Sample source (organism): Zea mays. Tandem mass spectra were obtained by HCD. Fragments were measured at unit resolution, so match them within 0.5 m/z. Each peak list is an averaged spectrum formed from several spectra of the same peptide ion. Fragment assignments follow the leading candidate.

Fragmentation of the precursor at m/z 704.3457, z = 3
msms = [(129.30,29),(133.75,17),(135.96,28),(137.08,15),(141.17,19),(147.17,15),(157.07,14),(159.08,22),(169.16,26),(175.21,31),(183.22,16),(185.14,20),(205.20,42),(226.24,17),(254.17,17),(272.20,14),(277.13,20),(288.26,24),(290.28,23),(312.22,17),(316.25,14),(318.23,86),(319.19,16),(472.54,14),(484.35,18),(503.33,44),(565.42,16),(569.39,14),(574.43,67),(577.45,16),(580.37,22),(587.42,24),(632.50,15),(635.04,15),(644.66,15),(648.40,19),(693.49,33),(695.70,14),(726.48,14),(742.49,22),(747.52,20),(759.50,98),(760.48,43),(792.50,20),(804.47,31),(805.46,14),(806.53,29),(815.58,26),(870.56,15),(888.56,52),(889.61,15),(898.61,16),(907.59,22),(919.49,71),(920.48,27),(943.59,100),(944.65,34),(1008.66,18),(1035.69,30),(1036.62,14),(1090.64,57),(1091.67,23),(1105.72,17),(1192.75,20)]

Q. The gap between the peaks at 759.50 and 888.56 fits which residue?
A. Spacing 129.06 -> glutamate (E), residue mass 129.04.

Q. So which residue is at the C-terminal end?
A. R (arginine).

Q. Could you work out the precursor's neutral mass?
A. The expression (m/z − 1.00728) × 3 evaluates to 2110.015 Da.

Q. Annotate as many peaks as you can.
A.
141.17: a2
169.16: b2
175.21: y1
288.26: y2
503.33: y4
569.39: b6-H2O
574.43: y5
587.42: b6
742.49: y7-NH3
759.50: y7
760.48: y7 iso1
815.58: b8
870.56: y8-H2O
888.56: y8
889.61: y8 iso1
1035.69: y9
1036.62: y9 iso1

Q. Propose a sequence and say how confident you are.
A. APAFSILDTC[Carbamidomethyl]FEGQASQLR (99%)

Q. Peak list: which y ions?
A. y1, y2, y4, y5, y7, y8 and y9.

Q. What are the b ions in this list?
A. b2, b6 and b8.

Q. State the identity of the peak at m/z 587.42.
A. Assignment for m/z 587.42: b6, i.e. the first 6 residues (APAFSI), charge 1+.